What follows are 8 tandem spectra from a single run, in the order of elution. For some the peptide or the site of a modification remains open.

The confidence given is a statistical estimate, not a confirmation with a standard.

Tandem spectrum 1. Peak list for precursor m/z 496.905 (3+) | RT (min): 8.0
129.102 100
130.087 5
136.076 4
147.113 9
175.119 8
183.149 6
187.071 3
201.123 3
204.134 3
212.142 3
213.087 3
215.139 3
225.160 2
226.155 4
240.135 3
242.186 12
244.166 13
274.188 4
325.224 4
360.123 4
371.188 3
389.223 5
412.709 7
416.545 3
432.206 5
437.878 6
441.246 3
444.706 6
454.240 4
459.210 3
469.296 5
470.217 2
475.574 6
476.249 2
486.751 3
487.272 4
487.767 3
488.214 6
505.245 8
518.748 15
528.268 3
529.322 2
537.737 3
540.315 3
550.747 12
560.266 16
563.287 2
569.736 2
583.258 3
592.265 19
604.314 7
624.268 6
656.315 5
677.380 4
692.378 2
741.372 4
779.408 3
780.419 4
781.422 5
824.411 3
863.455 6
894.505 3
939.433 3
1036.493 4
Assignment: LKMPDM(+31.99)HVNM(+15.99)PK [long shot, 35%]
Ion assignments: {"129.102": "y1-H2O", "592.265": "y10-CH4SO²⁺", "244.166": "y2", "242.186": "b2", "147.113": "y1", "505.245": "y4", "604.314": "y5", "624.268": "y10²⁺", "488.214": "y4-NH3", "475.574": "precursor-CH4SO³⁺", "130.087": "y1-NH3", "741.372": "y6", "226.155": "y2-H2O", "540.315": "y5-CH4SO", "371.188": "y6²⁺", "441.246": "y4-CH4SO", "459.210": "y11³⁺", "225.160": "b2-NH3"}

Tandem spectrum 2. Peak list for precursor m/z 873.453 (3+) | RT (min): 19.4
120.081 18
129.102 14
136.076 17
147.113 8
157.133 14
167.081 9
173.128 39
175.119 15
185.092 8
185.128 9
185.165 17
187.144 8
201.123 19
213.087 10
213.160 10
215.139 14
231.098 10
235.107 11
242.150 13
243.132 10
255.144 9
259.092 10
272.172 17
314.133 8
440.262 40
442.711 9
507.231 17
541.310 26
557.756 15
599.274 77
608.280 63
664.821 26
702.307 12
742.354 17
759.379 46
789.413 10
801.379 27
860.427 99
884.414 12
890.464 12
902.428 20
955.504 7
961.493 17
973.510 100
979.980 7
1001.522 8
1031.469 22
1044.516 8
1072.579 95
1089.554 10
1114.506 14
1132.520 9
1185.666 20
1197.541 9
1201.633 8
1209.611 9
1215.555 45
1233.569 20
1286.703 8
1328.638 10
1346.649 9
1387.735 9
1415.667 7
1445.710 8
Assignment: SIPPYNTEVTETTIVITW(+31.99)TPAPR [very likely, 90%]
Order not fixed by the main ion series: S1-I2, P3-E8, V9-T12, P20-A21
Ion assignments: {"973.510": "y8", "860.427": "y7", "1072.579": "y9", "759.379": "y6", "440.262": "y4", "173.128": "a2", "541.310": "y5", "1185.666": "y10", "902.428": "b8", "201.123": "b2", "742.354": "y6-NH3", "272.172": "y2", "136.076": "imm. Y", "185.165": "internal-IV-CO", "175.119": "y1", "215.139": "internal-TI", "884.414": "b8-H2O", "702.307": "internal-PPYNTE", "213.160": "internal-IV", "213.087": "internal-TE-H2O", "231.098": "internal-TE", "1209.611": "y21²⁺", "255.144": "y2-NH3", "1286.703": "y11", "187.144": "internal-TI-CO", "1415.667": "b13-H2O", "955.504": "y8-H2O"}

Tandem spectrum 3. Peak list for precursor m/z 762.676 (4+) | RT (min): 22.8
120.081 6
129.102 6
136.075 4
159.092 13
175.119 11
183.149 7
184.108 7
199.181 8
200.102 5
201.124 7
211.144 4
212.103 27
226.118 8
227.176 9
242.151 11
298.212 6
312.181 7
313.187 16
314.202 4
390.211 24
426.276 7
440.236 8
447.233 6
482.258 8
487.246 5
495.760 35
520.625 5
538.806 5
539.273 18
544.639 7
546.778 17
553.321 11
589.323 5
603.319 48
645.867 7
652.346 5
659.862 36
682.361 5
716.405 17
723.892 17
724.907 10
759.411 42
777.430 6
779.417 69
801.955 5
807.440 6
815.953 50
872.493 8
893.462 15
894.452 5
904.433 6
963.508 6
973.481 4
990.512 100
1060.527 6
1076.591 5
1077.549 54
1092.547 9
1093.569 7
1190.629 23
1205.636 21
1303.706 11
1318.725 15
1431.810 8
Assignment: IPQVTTHWLEILQALLLSPNPELQHR selected as M+1 [near certain, 98%]
Order not fixed by the main ion series: I1-P2, Q3-H7, Q13-A14
Ion assignments: {"990.512": "y8", "779.417": "y6", "1077.549": "y9", "815.953": "b14²⁺", "603.319": "b10²⁺", "759.411": "b7-H2O", "659.862": "b11²⁺", "495.760": "y8²⁺", "212.103": "internal-PN", "390.211": "y6²⁺", "1190.629": "y10", "1205.636": "b10", "539.273": "y9²⁺", "716.405": "b12²⁺", "313.187": "internal-LQA", "1318.725": "b11", "893.462": "y7", "159.092": "imm. W", "553.321": "y4", "242.151": "internal-LQ", "175.119": "y1", "1303.706": "y11", "227.176": "internal-IL", "226.118": "internal-PQ", "199.181": "internal-IL-CO", "482.258": "b8²⁺", "1431.810": "b12", "872.493": "b15²⁺", "440.236": "y3", "312.181": "y2", "201.124": "internal-VT", "183.149": "a2", "184.108": "internal-PN-CO", "777.430": "b7", "298.212": "internal-ALL", "963.508": "b8", "447.233": "y7²⁺", "807.440": "b14-NH3²⁺", "1060.527": "y9-NH3", "200.102": "internal-QA", "1076.591": "b9", "682.361": "y5", "538.806": "b9²⁺", "487.246": "y8-NH3²⁺", "973.481": "y8-NH3", "211.144": "b2"}

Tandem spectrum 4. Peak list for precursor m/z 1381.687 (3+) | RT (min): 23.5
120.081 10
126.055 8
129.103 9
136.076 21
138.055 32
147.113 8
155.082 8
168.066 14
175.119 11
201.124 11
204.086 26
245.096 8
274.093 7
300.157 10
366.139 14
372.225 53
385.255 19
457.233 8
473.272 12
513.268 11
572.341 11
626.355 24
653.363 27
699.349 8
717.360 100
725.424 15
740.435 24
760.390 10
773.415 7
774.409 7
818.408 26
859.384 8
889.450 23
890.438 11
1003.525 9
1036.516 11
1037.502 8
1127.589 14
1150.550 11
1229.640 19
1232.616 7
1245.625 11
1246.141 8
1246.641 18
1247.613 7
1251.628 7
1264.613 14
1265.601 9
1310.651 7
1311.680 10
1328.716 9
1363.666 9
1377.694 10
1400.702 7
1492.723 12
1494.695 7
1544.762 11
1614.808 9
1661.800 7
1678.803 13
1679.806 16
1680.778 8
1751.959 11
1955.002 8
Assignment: ALDVNIFQTNLVASGANESEIYIWDLNNFATPM(+15.99)TPGAK selected as M+2 [likely, 70%] or ALDVNIFQTNLVASGANESEIYIWDLNNFATP(+15.99)MTPGAK selected as M+2 [long shot, 15%]
The fragments leave the site open.
Ion assignments (first sequence): {"717.360": "y7", "372.225": "y4", "653.363": "y7-CH4SO", "818.408": "y8", "626.355": "b6", "889.450": "y9", "136.076": "imm. Y", "1229.640": "b11", "1679.806": "y15 13C", "1264.613": "y12", "1678.803": "y15", "473.272": "y5", "1492.723": "y14", "513.268": "b5", "1150.550": "y11", "201.124": "y2-NH3", "1036.516": "y10", "1377.694": "y13", "120.081": "imm. F", "300.157": "b3", "1311.680": "b12-NH3", "1328.716": "b12", "129.103": "y1-H2O", "245.096": "internal-PM(+15.99)", "155.082": "internal-PG", "147.113": "y1", "699.349": "y7-H2O", "773.415": "b7"}

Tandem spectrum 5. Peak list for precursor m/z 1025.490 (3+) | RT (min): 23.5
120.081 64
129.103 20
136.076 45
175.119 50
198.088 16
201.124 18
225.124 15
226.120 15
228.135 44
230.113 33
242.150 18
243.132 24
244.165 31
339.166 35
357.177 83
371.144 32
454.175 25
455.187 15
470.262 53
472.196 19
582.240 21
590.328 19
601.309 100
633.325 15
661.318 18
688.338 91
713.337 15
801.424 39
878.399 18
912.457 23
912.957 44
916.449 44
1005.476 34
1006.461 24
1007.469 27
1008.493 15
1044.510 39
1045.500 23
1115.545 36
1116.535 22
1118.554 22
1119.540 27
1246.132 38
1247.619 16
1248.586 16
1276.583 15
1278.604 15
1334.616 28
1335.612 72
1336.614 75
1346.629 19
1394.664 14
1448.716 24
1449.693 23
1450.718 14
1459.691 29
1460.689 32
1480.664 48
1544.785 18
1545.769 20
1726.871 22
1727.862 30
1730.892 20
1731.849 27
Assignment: VQLETTAFDIQ(+0.98)SFISDYAQDLSPNQSR [very likely, 85%] or VQLETTAFDIQSFISDYAQDLSPNQSR selected as M+1 [long shot, 5%]
The extra dalton could be deamidation or an isotope peak.
Order not fixed by the main ion series: V1-Q2, L3-E4, T5-Q11, S12-I14, S15-D16, P23-S26
Ion assignments (first sequence): {"601.309": "y5", "688.338": "y6", "357.177": "internal-QDL", "120.081": "imm. F", "470.262": "b4", "175.119": "y1", "1480.664": "y13", "136.076": "imm. Y", "228.135": "b2", "916.449": "y8", "1044.510": "y9", "801.424": "y7", "1115.545": "y10", "1247.619": "b11", "1278.604": "y11"}

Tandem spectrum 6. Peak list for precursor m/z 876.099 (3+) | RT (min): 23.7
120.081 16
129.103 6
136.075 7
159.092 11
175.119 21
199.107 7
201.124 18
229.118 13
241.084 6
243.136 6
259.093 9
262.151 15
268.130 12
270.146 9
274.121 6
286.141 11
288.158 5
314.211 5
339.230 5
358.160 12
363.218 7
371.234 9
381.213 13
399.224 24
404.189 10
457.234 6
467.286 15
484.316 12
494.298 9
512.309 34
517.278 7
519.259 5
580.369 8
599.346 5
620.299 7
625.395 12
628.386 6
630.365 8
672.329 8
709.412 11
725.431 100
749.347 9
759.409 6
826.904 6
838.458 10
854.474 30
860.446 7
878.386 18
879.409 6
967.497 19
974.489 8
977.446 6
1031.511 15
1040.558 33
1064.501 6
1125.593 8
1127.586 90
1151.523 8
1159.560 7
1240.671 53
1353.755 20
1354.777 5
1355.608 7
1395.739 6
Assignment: SSLLWSWLPSIGFSSVEETAADSR selected as M+1 [near certain, 99%]
Order not fixed by the main ion series: S1-L3, L4-W7, P9-I11, G12-F13, A20-D22
Ion assignments: {"175.119": "y1", "878.386": "y8", "120.081": "imm. F", "262.151": "y2", "159.092": "imm. W", "749.347": "y7", "270.146": "b3-H2O", "1151.523": "y11", "620.299": "y6", "1355.608": "y13", "860.446": "b7", "977.446": "y9", "826.904": "y16²⁺", "1064.501": "y10", "519.259": "y5", "288.158": "b3"}

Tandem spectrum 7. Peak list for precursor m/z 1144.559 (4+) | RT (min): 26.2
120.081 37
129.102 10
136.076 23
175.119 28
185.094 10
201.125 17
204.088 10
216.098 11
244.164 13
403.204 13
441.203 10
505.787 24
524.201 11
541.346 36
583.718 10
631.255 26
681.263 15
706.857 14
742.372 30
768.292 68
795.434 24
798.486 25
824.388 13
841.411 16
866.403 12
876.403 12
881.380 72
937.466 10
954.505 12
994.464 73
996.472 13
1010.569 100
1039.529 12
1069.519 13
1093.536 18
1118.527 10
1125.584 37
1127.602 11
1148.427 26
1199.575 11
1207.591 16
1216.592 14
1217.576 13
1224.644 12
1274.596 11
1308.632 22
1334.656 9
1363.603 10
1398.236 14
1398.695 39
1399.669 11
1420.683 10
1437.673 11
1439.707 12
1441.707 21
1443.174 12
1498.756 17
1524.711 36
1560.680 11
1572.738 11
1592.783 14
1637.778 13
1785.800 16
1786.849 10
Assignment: LDNLQQEIDFLTALYQAELSQM(+15.99)QTQISETNVILSM(+31.99)DNNR [toss-up, 40%]
Ion assignments: {"994.464": "y8", "881.380": "y7", "768.292": "y6", "120.081": "imm. F", "1524.711": "y13", "175.119": "y1", "136.076": "imm. Y", "1308.632": "y11", "1093.536": "y9", "201.125": "a2", "841.411": "b7", "1207.591": "y10", "681.263": "y5", "1216.592": "b10", "1069.519": "b9", "824.388": "b7-NH3", "403.204": "y3", "1637.778": "y14", "954.505": "b8", "216.098": "internal-SQ", "1399.669": "y24²⁺", "1199.575": "b10-NH3", "1437.673": "y12", "441.203": "y7²⁺", "937.466": "b8-NH3"}

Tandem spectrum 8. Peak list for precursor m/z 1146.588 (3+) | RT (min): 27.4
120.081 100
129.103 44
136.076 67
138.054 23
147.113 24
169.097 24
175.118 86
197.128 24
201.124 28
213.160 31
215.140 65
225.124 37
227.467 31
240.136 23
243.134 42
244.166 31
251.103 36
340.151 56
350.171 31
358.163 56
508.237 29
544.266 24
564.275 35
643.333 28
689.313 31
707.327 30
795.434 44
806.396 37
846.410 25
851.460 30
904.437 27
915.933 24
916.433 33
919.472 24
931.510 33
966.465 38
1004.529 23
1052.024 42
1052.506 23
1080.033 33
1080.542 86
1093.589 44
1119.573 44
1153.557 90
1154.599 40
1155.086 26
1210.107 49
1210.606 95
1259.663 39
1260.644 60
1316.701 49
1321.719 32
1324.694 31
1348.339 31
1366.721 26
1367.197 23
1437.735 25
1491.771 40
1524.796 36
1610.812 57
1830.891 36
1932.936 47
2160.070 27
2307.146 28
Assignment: ELDVSYVLVIFGGLTGYSSDDINKFLWMVR selected as M+1 [near certain, 99%]
Order not fixed by the main ion series: E1-L2, V4-S5, G12-L14, G16-Y17, S18-D20, D21-I22, N23-K24, L26-V29
Ion assignments: {"120.081": "imm. F", "1210.606": "y21²⁺ 13C", "1153.557": "y20²⁺", "175.118": "y1", "1080.542": "y19²⁺ 13C", "136.076": "imm. Y", "215.140": "a2", "1610.812": "y13", "340.151": "b3-H2O", "358.163": "b3", "1210.107": "y21²⁺", "1093.589": "y8", "243.134": "b2", "1259.663": "y22²⁺", "966.465": "y16²⁺", "225.124": "b2-H2O", "806.396": "b7", "1830.891": "y15", "251.103": "internal-SY", "916.433": "y15²⁺ 13C", "1080.033": "y19²⁺", "1321.719": "y10", "350.171": "internal-VSY", "213.160": "internal-VL", "689.313": "b6-H2O", "707.327": "b6", "851.460": "y6", "919.472": "b8", "915.933": "y15²⁺", "544.266": "b5", "1367.197": "b25²⁺"}

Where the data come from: Single run from the rat cardiomyoblast cell line H9c2, labelled GA. Experimental condition: strain: H9c2. Peptides were produced with trypsin as the protease. Fragment ions were generated by HCD.